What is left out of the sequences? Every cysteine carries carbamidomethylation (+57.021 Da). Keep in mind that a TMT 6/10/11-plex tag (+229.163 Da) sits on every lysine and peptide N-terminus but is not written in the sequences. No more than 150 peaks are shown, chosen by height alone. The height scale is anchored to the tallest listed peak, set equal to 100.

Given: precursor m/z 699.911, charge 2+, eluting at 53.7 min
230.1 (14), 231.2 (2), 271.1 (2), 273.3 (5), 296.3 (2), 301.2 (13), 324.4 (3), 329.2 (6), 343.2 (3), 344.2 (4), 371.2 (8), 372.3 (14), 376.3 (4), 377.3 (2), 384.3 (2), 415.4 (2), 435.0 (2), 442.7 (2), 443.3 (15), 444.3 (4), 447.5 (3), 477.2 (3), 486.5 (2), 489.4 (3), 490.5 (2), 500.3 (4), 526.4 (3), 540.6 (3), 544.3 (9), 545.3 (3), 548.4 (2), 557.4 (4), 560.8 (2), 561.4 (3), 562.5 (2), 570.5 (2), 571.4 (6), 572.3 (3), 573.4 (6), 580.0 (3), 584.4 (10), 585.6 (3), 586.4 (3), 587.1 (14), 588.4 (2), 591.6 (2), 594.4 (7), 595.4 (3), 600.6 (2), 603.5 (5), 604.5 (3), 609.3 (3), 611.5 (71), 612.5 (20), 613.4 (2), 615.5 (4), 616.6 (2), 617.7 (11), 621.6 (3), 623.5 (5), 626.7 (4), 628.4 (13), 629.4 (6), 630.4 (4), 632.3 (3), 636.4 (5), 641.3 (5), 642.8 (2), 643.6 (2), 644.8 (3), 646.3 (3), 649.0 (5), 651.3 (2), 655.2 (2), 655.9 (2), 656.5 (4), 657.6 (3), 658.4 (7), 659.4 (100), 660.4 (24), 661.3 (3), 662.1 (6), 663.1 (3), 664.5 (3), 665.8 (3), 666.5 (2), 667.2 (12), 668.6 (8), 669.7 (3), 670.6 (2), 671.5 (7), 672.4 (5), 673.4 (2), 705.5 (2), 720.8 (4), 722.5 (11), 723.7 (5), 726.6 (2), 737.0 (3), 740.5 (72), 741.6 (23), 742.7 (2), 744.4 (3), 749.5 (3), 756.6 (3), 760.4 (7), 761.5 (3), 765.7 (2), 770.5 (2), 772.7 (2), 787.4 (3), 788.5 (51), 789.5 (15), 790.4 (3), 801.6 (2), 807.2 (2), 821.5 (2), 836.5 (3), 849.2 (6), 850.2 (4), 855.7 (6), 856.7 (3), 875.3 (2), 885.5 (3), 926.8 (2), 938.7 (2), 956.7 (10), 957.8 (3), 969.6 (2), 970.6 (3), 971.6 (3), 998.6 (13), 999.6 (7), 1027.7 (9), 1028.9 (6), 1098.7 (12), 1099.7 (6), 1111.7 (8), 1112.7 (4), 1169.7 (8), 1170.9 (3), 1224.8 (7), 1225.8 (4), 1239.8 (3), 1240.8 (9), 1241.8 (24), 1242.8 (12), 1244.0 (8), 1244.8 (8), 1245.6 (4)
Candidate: AAATDEPLLLR
Reliability: very strong
Modifications: only the fixed ones; Matched intensity: 54%; Cleavages seen: 10 of 10; Precursor neutral mass: 1397.807 Da; Peptide ends: one end was not made by the enzyme; Order taken from the database: none
Annotated peaks:
273.3 → a1
301.2 → b1
372.3 → b2
384.3 → y3-NH3
415.4 → a3
443.3 → b3
444.3 → b3 13C
526.4 → b4-H2O
544.3 → b4
545.3 → b4 13C
594.4 → y5-NH3
595.4 → y5-NH3 13C
611.5 → y5
612.5 → y5 13C
659.4 → b5
660.4 → b5 13C
722.5 → y6-H2O
723.7 → y6-H2O 13C
740.5 → y6
741.6 → y6 13C
770.5 → b6-H2O
788.5 → b6
789.5 → b6 13C
885.5 → b7
956.7 → y8
957.8 → y8 13C
998.6 → b8
999.6 → b8 13C
1027.7 → y9
1028.9 → y9 13C
1098.7 → y10
1099.7 → y10 13C
1111.7 → b9
1112.7 → b9 13C
1224.8 → b10
1225.8 → b10 13C

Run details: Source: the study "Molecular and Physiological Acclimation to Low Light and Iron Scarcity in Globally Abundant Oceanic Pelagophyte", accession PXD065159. Sample source (organism): Pelagomonas calceolata. Proteolysis: trypsin. Instrument: LTQ Orbitrap Velos (fragmentation by CID). Fragment masses are of low resolution, good to about 0.5 m/z.